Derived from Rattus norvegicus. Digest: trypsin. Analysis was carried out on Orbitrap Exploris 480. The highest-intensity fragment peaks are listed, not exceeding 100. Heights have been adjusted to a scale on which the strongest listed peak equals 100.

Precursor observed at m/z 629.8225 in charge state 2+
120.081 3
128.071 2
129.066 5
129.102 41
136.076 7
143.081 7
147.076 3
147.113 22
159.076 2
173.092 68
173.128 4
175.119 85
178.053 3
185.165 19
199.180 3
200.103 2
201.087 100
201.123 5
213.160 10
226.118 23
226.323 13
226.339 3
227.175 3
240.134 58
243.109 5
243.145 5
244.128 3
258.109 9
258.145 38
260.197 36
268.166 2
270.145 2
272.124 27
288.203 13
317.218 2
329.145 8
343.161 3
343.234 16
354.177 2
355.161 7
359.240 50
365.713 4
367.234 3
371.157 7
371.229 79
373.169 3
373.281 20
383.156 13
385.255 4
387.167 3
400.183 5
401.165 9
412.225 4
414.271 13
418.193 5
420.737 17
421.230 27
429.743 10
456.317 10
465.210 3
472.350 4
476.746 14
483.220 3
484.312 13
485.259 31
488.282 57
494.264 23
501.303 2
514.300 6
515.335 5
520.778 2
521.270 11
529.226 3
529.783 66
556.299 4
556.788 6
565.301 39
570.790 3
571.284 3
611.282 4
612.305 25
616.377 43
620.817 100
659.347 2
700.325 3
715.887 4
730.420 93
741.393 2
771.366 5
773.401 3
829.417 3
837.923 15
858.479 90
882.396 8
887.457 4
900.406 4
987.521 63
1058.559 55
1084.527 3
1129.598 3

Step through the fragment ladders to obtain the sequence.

The neutral mass is 1257.630 Da for the 2+ precursor at m/z 629.8225.

From the C-terminus, the y series, with water plus one proton (19.018) as its origin:
y1 175.119: +156.101 = R
y2 288.203: +113.084 = L/I
y3 359.240: +71.037 = A
y4 488.282: +129.042 = E
y5 616.377: +128.095 = K
y6 730.420: +114.043 = N
y7 858.479: +128.059 = Q
y8 987.521: +129.042 = E
y9 1058.559: +71.038 = A
y10 1129.598: +71.039 = A
Taking the last y ion from MH+ leaves 129.04 = E

Series: b; read from: N-terminus; start: a proton (1.007):
b2 201.087: +200.080 = a gap (could be A + E, in either order)
b3 272.124: +71.037 = A
b4 401.165: +129.041 = E
b5 529.226: +128.061 = Q
b7 771.366: +242.140 = a gap (could be E + L/I, or K + N, in either order)
b8 900.406: +129.040 = E
b10 1084.527: +184.121 = a gap (could be A + L/I, in either order)
Final b -> MH+ less water: 156.10 = R

Result: EAAEQNKEAIR, 1257.631 Da (calculated). Telling L from I takes more than these masses.

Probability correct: 99%
Assigned peaks: int AA = 143.081 | a2+ = 173.092 | y1+ = 175.119 | b2+ = 201.087 | int KE-H2O = 240.134 | int QN = 243.109 | int NK = 243.145 | a3+ = 244.128 | int EQ = 258.109 | int KE = 258.145 | b3+ = 272.124 | y2+ = 288.203 | int AEQ = 329.145 | y3+ = 359.240 | y6++ = 365.713 | a4+ = 373.169 | b4-H2O+ = 383.156 | int AAEQ = 400.183 | b4+ = 401.165 | y7-H2O++ = 420.737 | y7-NH3++ = 421.230 | y7++ = 429.743 | y8-H2O++ = 485.259 | y4+ = 488.282 | y8++ = 494.264 | y9-H2O++ = 520.778 | y9-NH3++ = 521.270 | b5+ = 529.226 | y9++ = 529.783 | y10-H2O++ = 556.299 | y10-NH3++ = 556.788 | y10++ = 565.301 | y5+ = 616.377 | p-H2O++ = 620.817 | y6+ = 730.420 | b7+ = 771.366 | y7+ = 858.479 | b8-H2O+ = 882.396 | b8+ = 900.406 | y8+ = 987.521 | y9+ = 1058.559 | b10+ = 1084.527 | y10+ = 1129.598